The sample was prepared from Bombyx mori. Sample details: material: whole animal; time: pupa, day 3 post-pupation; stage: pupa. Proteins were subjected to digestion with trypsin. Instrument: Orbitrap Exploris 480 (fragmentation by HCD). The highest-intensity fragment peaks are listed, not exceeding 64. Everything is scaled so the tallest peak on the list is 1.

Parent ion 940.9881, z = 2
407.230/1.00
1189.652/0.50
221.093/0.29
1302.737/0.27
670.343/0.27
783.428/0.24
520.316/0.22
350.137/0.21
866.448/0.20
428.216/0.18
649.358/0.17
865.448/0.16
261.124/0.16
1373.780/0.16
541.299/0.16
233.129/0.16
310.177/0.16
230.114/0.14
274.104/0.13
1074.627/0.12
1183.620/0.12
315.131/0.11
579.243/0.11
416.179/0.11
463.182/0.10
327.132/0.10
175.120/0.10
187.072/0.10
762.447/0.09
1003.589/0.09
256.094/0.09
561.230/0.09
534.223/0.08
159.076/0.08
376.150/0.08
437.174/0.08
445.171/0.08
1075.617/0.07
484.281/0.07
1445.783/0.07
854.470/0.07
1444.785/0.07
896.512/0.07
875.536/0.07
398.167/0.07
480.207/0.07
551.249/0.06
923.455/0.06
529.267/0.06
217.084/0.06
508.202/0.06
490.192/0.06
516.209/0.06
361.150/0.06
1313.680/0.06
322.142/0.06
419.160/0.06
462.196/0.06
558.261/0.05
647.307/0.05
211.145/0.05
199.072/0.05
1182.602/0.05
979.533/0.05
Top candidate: YGESAALN(+0.98)AQLIEIPYK, near certain, 98%
Modified residues: deamidation on N8; Explained intensity: 65%; Bonds covered: 14 of 16; Precursor neutral mass: 1879.962 Da
Explained peaks: 159.076 int SA, 187.072 int GE, 199.072 int ES-H2O, 211.145 int IP, 217.084 int ES, 221.093 b2, 230.114 int SAA, 233.129 int PY-CO, 256.094 int GES-H2O, 261.124 int PY, 274.104 int GES, 310.177 y2, 315.131 int N(+0.98)AQ, 322.142 a3, 350.137 b3, 407.230 y3, 419.160 b4-H2O, 428.216 int LN(+0.98)AQ, 437.174 b4, 484.281 int QLIE, 490.192 b5-H2O, 508.202 b5, 520.316 y4, 551.249 a6, 561.230 b6-H2O, 579.243 b6, 649.358 y5, 762.447 y6, 875.536 y7, 1003.589 y8, 1074.627 y9, 1189.652 y10, 1302.737 y11, 1373.780 y12